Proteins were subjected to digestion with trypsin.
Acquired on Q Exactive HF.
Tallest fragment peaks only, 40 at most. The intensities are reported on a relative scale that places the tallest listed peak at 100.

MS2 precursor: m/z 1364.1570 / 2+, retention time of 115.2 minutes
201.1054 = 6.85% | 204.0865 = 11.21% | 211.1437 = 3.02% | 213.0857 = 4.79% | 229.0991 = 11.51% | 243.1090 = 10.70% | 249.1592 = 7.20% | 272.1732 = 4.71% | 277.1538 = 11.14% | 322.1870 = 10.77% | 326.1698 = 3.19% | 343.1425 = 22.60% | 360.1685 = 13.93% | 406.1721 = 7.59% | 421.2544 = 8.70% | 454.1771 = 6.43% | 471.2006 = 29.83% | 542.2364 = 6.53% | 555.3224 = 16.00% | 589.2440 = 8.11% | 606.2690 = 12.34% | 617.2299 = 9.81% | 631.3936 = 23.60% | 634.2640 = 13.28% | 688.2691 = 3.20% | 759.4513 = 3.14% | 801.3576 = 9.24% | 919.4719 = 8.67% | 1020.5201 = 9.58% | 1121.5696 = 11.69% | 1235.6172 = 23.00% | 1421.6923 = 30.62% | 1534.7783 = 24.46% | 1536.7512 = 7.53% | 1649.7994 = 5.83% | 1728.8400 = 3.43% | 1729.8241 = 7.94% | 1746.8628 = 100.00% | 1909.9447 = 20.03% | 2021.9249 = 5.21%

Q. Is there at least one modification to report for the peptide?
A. Yes; carbamidomethylation on C16.

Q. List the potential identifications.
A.
  YLAPMNQYPDIWNTTC(cam)QPIVFR: very strong

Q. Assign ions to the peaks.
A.
1746.8628,y14+
1421.6923,y11+
471.2006,internal PMNQ
1534.7783,y12+
631.3936,y5+
1235.6172,y10+
343.1425,internal PMN
1909.9447,y15+
634.2640,internal PMNQY
1121.5696,y9+
229.0991,internal PM
277.1538,b2+
322.1870,y2+
243.1090,internal NQ
1020.5201,y8+
801.3576,b7-NH3+
421.2544,y3+
919.4719,y7+
1729.8241,y14-NH3+
406.1721,internal NQY
249.1592,a2+
201.1054,internal PM-CO
1649.7994,y13+
213.0857,internal PD
1728.8400,y14-H2O+
326.1698,internal PDI
759.4513,y6+
211.1437,internal PI

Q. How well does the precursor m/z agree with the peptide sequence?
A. Error in ppm: +0.3 (calculated m/z 1364.1565).

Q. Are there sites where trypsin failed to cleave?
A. No.